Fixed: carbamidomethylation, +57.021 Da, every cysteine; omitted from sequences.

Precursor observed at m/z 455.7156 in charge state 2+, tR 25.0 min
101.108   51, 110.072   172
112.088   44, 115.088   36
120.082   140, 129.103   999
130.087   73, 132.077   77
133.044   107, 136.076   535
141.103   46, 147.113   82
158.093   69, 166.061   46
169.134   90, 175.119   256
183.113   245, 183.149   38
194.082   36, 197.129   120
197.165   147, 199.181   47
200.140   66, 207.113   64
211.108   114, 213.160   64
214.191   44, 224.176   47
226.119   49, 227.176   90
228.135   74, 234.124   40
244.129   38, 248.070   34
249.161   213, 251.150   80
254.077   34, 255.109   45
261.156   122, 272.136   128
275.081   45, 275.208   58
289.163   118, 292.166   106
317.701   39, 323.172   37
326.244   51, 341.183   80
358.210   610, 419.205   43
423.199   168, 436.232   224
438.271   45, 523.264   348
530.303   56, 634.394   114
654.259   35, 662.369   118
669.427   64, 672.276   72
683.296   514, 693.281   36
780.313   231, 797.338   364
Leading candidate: LNCSFNR [firm, 99%]
Modified residues: only the fixed ones
Chemical formula: C37H59N13O12S
Calculated monoisotopic mass: 909.4127 Da
Bond coverage: 6 of 6
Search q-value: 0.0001
Ions assigned: y5+ = 683.296 | y6+ = 797.338 | y4+ = 523.264 | y1+ = 175.119 | y6-NH3+ = 780.313 | y3+ = 436.232 | Imm-F = 120.082 | y2-NH3+ = 272.136 | y2+ = 289.163 | b2-NH3+ = 211.108 | Imm-C(cam) = 133.044 | b2+ = 228.135 | y1-NH3+ = 158.093 | a2+ = 200.140 | Imm-R-NH3 = 112.088 | y3-NH3+ = 419.205

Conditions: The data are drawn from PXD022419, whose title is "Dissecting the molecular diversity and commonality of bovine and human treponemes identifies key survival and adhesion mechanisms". Conditions of this sample: material: cell pellet. The proteins had been digested by trypsin. Instrument for these spectra: Q Exactive.